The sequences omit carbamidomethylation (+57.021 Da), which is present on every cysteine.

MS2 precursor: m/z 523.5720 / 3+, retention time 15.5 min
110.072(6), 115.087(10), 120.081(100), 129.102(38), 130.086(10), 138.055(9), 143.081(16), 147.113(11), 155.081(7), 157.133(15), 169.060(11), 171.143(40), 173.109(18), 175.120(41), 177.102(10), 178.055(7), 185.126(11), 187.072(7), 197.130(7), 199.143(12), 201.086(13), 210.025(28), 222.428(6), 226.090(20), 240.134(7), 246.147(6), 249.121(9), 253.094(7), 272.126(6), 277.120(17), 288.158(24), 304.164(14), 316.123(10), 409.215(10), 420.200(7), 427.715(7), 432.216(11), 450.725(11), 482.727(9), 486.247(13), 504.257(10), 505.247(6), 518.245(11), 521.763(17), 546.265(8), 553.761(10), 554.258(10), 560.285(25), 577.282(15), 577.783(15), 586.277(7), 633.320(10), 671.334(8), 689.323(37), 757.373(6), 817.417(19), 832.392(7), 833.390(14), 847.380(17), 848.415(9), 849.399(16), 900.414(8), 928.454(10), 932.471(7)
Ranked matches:
  EGFEAAM[Oxidation]KEQQER [99%]
Mods: oxidation on M7 | Chemical formula: C64H101N19O25S | Mass error: +0.3 ppm | Intensity explained: 36% | Cleavages seen: 10 of 12 | Protein: Alanine--tRNA ligase (alaS, Q04JW5) | Protein's organism: Streptococcus pneumoniae | Order not shown by the fragments: E1-G2, F3-E4
Explained peaks:
mz,ion
120.081,imm F
169.060,b2-H2O
175.120,y1
187.072,b2
272.126,y4-NH3^2+
304.164,y2
409.215,y6^2+
432.216,y3
482.727,y7^2+
486.247,y8-CH4SO^2+
518.245,y8^2+
553.761,y9^2+
554.258,y9^2+ isotope
560.285,y4
689.323,y5
817.417,y6

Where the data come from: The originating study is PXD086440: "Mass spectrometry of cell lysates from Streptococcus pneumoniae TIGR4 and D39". Organisms in this study: Streptococcus pneumoniae TIGR4 and Streptococcus pneumoniae D39. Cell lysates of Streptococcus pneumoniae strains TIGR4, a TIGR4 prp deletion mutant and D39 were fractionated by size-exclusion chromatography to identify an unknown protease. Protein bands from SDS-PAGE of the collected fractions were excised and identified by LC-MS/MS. Recorded for this sample: strain: TIGR4; genotype: wild type; material: cell lysate; extract: size-exclusion fractions 4-5, >10 kDa, SDS-PAGE band. The proteins had been digested by trypsin. Instrument = Q Exactive HF.